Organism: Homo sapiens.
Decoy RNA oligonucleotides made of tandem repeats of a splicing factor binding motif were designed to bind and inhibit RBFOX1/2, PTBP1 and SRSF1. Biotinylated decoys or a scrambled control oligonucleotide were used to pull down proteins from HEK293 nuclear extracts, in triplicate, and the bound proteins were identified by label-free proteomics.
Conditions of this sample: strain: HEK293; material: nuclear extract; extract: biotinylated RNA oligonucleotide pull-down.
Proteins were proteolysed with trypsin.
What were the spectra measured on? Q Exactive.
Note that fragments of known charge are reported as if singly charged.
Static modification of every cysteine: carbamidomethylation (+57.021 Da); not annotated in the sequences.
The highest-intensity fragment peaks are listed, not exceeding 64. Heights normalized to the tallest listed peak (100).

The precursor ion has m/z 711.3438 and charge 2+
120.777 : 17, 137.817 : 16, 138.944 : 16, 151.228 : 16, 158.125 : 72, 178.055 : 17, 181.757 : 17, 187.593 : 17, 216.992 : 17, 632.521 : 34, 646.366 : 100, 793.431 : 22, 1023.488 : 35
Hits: {"VNNADDFPNLFR": 0.90}
Molecular formula: C63H92N18O20
Error: -0.3 ppm
Bonds covered: 3 of 11
Protein match: Acetyl-CoA carboxylase 1 (ACACA, Q13085)
Species: Homo sapiens
Precursor neutral mass: 1420.673 Da
Order not fixed by the main ion series: V1-A4, P8-R12
Marked peaks: y5 (646.37); y6 (793.43); y8 (1023.49)